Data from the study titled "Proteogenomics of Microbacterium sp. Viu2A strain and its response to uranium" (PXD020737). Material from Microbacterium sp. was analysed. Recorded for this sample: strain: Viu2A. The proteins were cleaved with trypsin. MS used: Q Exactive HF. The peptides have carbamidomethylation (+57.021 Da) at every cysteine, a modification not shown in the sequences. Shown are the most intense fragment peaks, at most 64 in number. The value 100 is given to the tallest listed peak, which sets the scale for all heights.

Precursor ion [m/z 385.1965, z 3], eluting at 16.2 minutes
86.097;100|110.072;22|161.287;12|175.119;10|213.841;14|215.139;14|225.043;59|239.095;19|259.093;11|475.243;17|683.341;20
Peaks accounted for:
86.10,imm L/I
110.07,imm H
175.12,y1
215.14,a2
259.09,internal EE
475.24,y3
683.34,y5
ID: LEEVAHHYR
Assignment confidence: strong, 90%
Modified residues: none
Calculated mass: 1152.5676 Da
Mass error: +0.1 ppm
Cleavages seen: 3 of 8
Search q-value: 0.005